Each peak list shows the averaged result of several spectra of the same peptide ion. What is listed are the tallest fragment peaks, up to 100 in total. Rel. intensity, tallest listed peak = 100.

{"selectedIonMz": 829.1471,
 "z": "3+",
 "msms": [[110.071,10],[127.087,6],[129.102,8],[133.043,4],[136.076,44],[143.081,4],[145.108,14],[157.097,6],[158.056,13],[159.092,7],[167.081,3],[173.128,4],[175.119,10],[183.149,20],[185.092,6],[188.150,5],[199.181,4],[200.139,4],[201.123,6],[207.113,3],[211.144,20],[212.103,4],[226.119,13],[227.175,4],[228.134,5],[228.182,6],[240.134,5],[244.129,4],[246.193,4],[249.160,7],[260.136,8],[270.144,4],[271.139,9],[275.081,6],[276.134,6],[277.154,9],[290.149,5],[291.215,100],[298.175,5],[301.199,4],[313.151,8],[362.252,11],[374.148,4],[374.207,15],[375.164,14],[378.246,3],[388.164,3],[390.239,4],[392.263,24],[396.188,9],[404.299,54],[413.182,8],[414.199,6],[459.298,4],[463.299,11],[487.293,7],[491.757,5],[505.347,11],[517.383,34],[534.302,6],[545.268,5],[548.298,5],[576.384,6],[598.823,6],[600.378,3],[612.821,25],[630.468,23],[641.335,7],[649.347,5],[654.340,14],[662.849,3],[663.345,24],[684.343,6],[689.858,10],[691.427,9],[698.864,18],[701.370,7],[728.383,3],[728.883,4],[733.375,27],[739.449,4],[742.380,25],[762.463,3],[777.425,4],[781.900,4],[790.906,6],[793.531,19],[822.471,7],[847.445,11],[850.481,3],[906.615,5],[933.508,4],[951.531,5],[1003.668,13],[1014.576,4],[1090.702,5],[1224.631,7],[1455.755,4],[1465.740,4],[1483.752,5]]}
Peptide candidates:
1. [iTRAQ4plex]-DNGIRPPSLETASPLYLLLK[iTRAQ4plex] (firm, 99%)
Chemical formula: C108[13C]6H189N27[15N]2O32
Theoretical neutral mass: 2484.4195 Da
Explained intensity: 41%
Order taken from the database: N2-T11
Matched peaks: 136.08 = immonium Y | 145.11 = intact tag | 260.14 = b(1) | 291.22 = y(1) | 298.18 = PSL internal | 374.21 = PLY internal | 390.24 = LYL internal | 404.30 = y(2) | 487.29 = PLYL internal | 517.38 = y(3) | 600.38 = PLYLL internal | 630.47 = y(4) | 654.34 = b(11)-NH3++ | 662.85 = b(11)++ | 689.86 = b(12)-NH3++ | 733.38 = b(13)-NH3++ | 781.90 = b(14)-NH3++ | 793.53 = y(5) | 906.62 = y(6) | 1003.67 = y(7) | 1090.70 = y(8) | 1465.74 = b(13)-NH3

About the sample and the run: This sample is of Plasmodium falciparum origin. Tandem mass spectra were obtained by HCD.